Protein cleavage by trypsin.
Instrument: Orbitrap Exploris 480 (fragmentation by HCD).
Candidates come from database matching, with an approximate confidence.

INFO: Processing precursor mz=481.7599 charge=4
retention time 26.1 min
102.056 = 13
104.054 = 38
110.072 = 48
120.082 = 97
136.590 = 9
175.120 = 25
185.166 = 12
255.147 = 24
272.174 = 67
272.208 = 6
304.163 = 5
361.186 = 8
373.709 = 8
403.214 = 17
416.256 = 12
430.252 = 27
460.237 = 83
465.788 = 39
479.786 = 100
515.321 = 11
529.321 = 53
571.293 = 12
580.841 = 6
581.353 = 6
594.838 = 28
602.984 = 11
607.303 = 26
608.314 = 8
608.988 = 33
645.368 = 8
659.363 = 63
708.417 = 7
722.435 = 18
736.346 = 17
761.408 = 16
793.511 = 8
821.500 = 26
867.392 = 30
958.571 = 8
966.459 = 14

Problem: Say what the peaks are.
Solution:
175.120 → y1 +R
272.174 → y2 +P
136.590 → y2^2+
403.214 → y3 +M
460.237 → y4 +G
607.303 → y5 +F
736.346 → y6 +E
867.392 → y7 +M
966.459 → y8 +V
571.293 → y15^3+
608.988 → y16^3+ +L
708.417 → b7
821.500 → b8 +L
958.571 → b9 +H
479.786 → b9^2+
529.321 → b10^2+ +V
594.838 → b11^2+ +M
659.363 → b12^2+ +E
761.408 → b14^2+ +FG
255.147 → y2-NH3
185.166 → a2
793.511 → a8
102.056 → imm(E)
104.054 → imm(M)
110.072 → imm(H)
120.082 → imm(F)

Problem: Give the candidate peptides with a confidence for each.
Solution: VLRPGGQLHVMEFGMPR (99%)

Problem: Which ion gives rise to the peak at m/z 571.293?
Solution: m/z 571.293 is due to y15^3+, that is, the last 15 residues (RPGGQLHVMEFGMPR), charge 3+.